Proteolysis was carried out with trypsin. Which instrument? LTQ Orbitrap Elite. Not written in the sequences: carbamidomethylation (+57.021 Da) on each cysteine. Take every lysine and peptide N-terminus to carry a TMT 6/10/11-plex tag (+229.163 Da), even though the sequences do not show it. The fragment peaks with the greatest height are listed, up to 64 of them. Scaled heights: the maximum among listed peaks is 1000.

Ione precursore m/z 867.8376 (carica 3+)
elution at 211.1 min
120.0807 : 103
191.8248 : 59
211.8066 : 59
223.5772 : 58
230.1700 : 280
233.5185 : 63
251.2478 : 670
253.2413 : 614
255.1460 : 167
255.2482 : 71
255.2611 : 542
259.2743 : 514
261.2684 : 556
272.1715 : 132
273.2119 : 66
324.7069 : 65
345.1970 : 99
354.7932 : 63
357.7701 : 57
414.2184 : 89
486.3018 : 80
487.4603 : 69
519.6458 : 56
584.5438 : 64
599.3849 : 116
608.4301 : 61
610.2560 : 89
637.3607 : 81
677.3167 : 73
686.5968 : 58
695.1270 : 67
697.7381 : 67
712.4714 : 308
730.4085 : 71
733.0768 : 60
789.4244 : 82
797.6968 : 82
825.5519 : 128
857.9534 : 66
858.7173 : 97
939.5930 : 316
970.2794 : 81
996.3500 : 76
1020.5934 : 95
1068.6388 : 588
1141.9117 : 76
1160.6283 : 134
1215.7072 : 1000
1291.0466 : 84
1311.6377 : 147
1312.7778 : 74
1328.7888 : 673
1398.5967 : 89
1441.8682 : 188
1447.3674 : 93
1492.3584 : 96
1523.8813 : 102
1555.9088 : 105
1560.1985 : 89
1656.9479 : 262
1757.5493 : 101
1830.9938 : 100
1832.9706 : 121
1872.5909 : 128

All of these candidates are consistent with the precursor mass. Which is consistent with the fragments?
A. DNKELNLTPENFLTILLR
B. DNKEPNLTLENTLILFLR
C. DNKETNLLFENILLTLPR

C
The b and y ion matches total 3 for A, 2 for B and 15 for C.

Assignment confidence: 0.99
Peak identities: 120.08 -> Imm-F | 230.17 -> whole tag | 255.15 -> y2-NH3 | 272.17 -> y2 | 345.20 -> b1 | 486.30 -> y4 | 599.38 -> y5 | 637.36 -> b7++ | 712.47 -> y6 | 825.55 -> y7 | 939.59 -> y8 | 1068.64 -> y9 | 1160.63 -> b6 | 1215.71 -> y10 | 1328.79 -> y11 | 1441.87 -> y12 | 1555.91 -> y13 | 1656.95 -> y14